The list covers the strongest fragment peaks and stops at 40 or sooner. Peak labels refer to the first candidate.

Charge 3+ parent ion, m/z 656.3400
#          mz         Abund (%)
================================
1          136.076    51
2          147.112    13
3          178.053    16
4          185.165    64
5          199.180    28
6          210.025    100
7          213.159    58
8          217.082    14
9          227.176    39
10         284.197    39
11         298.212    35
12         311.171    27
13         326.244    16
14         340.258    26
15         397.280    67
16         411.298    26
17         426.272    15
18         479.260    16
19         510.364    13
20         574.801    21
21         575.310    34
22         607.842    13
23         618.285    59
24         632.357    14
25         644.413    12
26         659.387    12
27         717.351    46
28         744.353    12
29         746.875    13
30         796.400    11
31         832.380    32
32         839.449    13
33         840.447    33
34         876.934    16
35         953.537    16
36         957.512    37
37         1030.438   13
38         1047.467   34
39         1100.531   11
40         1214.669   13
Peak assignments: 618.285 (y5); 717.351 (y6); 832.380 (y7); 1047.467 (y9); 644.413 (b6); 1030.438 (y9-17); 136.076 (immonium Y)
Candidate peptides:
* GKVLFVYINTDVEENAR (fairly high)
Chemical formula: C88H139N23O28
Monoisotopic mass: 1966.0160 Da
Error: -9.1 ppm
Explained intensity: 22%
From protein: Protein disulfide-isomerase 2 (pdi-2, Q17770)
Organism: Caenorhabditis elegans
Residues the ladder does not order: G1-V6, Y7-I8, N9-T10, E13-R17

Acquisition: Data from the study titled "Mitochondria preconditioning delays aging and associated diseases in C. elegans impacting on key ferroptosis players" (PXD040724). In terms of species, the sample is from Caenorhabditis elegans. Experimental condition: material: whole worms; extract: tryptic digest of worm lysate. Protein cleavage by trypsin. The instrument used was Q Exactive.